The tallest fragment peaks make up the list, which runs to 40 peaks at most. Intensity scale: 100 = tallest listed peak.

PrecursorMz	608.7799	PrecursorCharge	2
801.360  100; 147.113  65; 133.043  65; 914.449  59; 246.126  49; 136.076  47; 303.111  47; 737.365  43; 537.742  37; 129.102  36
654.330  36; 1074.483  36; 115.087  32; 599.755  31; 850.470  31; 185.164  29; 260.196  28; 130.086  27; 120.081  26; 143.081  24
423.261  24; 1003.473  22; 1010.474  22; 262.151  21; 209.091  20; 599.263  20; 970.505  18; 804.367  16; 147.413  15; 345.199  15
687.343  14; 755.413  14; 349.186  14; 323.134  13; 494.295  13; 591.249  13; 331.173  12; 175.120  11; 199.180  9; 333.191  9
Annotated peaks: {"y1": 147.113, "y2": 260.196, "y3": 423.261, "y4": 494.295, "y5": 654.330, "y6": 801.360, "y7": 914.449, "y8": 1074.483, "y8(2+)": 537.742, "b2": 143.081, "b3": 303.111, "y1-18": 129.102, "y1-17": 130.086, "y6-64": 737.365, "y8-64": 1010.474, "a2": 115.087, "Imm-C(cam)": 133.043, "Imm-Y": 136.076}
Call: AAC[+57.0215]IM[+15.9949]C[+57.0215]AYLK (near certain, 99%)
Modified residues: carbamidomethylation on C3, oxidation on M5 and carbamidomethylation on C6; Molecular formula: C51H85N13O15S3; Precursor mass error: +0.2 ppm; Explained intensity: 64%; Bonds covered: 8 of 9; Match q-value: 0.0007; Neutral mass: 1215.545 Da; Order not fixed by the main ion series: none

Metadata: Sample conditions: run type: standard; material: synthetic tryptic peptide pool. Fragment spectra were generated by HCD and measured on Orbitrap Fusion ETD. Material: synthetic peptides.